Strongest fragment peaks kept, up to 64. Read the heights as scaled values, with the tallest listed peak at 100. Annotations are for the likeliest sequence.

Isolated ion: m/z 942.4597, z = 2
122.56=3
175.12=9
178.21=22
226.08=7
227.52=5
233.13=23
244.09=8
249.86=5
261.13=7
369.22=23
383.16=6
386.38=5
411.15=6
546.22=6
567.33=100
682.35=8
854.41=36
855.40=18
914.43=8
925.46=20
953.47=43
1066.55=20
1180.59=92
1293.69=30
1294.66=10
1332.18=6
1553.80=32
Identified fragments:
175.12  y1 +R
369.22  y3 +PP
567.33  y5 +PT
682.35  y6 +D
854.41  y8 +GD
953.47  y9 +V
1066.55  y10 +L
1180.59  y11 +N
1293.69  y12 +I
1553.80  y14 +PY
244.09  b2 +QD
226.08  b2-H2O
411.15  b4-NH3
914.43  b8-NH3
233.13  int. PY-CO
261.13  int. PY
Rank 1: QDSPYINLVGDDPTPPR (confident)
Mods: none
Calculated monoisotopic mass: 1882.9061 Da
Precursor mass error: -0.7 ppm
Backbone bonds with an ion: 11 of 16
Source protein: Poly(A)-specific ribonuclease PARN-like (LOC113492176, A0A7E5VAL8)

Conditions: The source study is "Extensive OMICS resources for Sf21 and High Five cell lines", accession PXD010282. The study covers Spodoptera frugiperda and Trichoplusia ni. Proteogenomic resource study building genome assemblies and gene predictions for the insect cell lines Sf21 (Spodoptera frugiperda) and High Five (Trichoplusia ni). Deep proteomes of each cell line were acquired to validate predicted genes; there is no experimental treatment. Recorded for this sample: strain: High Five; material: cells; extract: tryptic peptides, high pH reversed-phase prefractionated; method: MaxQuant Andromeda peak list, HCD FTMS. Proteins were proteolysed with trypsin. Note that fragments of known charge are reported as if singly charged.